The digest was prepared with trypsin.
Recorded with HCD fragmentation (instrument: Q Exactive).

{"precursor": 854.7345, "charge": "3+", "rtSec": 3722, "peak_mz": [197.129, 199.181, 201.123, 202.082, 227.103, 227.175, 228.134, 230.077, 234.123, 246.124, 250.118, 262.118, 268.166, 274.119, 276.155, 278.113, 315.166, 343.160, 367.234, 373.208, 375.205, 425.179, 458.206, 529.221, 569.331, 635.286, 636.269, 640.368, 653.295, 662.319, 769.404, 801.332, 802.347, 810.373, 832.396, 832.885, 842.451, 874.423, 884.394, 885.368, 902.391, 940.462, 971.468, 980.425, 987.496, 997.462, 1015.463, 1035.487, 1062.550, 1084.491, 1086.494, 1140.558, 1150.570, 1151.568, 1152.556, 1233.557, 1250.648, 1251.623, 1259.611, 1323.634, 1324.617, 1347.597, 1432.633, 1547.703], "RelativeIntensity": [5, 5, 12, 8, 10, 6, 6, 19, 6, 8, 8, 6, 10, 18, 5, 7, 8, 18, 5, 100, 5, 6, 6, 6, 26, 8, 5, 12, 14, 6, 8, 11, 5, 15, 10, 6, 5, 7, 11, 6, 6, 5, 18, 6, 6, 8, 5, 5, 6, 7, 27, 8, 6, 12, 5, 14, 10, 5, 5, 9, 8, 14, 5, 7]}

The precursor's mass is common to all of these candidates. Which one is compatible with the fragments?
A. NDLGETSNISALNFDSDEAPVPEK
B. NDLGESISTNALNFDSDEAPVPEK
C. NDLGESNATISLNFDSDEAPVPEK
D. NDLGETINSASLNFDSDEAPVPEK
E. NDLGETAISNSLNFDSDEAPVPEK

C = NDLGESNATISLNFDSDEAPVPEK.

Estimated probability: 0.99
Marked peaks: 276.16 (y2), 373.21 (y3), 569.33 (y5), 640.37 (y6), 769.40 (y7), 971.47 (y9), 1086.49 (y10), 1233.56 (y11), 1347.60 (y12), 1547.70 (y14), 230.08 (b2), 343.16 (b3), 529.22 (b5), 801.33 (b8), 902.39 (b9), 1015.46 (b10), 885.37 (b9-NH3), 997.46 (b10-H2O), 1084.49 (b11-H2O), 202.08 (a2), 315.17 (a3), 197.13 (int(PV)), 201.12 (int(IS)), 227.10 (int(PE)), 228.13 (int(LN)), 234.12 (int(NF-CO)), 262.12 (int(NF)), 268.17 (int(APV)), 375.21 (int(LNF))